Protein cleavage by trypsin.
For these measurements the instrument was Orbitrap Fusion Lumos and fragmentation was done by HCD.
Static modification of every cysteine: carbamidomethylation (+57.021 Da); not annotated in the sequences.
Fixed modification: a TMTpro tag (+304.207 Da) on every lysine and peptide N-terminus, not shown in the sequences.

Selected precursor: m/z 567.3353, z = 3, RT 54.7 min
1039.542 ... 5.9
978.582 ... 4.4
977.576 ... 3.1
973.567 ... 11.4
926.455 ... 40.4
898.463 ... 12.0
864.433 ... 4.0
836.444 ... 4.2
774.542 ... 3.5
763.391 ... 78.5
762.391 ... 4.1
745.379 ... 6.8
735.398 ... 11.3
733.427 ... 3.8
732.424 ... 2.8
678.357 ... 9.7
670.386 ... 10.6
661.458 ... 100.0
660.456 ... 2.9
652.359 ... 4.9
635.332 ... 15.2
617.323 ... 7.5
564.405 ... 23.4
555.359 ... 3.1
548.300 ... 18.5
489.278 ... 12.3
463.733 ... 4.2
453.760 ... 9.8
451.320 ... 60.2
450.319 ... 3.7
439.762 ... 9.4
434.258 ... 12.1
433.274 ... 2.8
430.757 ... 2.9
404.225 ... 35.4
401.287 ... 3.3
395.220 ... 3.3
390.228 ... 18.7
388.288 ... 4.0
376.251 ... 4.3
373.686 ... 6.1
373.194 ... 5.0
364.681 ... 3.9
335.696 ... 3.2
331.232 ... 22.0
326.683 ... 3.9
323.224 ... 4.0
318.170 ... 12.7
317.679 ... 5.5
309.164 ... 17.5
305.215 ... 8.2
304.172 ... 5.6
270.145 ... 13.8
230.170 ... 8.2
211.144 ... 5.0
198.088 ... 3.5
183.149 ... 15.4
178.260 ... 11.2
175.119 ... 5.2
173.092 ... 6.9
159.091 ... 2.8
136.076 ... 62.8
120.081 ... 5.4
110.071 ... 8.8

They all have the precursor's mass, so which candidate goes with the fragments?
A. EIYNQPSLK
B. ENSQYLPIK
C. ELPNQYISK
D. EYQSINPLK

Candidate B. The b and y ion matches total 3 for A, 11 for B, 2 for C and 6 for D.

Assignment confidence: 99%
What each peak is: 136.076 -> immonium Y, 183.149 -> internal LP-CO, 211.144 -> internal LP, 305.215 -> whole tag, 331.232 -> y3++, 434.258 -> b1, 451.320 -> y1, 548.300 -> b2, 564.405 -> y2, 617.323 -> b3-H2O, 635.332 -> b3, 661.458 -> y3, 735.398 -> a4, 745.379 -> b4-H2O, 763.391 -> b4, 774.542 -> y4, 898.463 -> a5, 926.455 -> b5, 1039.542 -> b6